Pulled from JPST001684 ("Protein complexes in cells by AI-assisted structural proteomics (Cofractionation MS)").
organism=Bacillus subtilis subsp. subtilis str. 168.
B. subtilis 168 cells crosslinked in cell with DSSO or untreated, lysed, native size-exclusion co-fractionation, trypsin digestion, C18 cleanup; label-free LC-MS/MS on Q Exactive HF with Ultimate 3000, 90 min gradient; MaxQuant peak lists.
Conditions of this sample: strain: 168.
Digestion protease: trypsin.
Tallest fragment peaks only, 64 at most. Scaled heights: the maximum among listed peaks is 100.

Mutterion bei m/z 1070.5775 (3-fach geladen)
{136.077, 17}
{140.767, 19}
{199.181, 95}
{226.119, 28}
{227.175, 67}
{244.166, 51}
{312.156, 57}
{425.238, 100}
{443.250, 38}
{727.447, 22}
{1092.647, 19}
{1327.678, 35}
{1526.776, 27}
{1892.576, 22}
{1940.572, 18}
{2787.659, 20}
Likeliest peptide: IIESLPQLGGQLSALYPEKYIYDVAGFPK
Est. probability: 0.60
Alternative assignments: none close
Measured neutral mass: 3208.711 Da
Assignments: 136.077 = imm Y, 199.181 = a2, 226.119 = int PQ, 227.175 = b2, 244.166 = y2, 425.238 = b4-H2O, 443.250 = b4, 1327.678 = y24 2+, 1526.776 = y13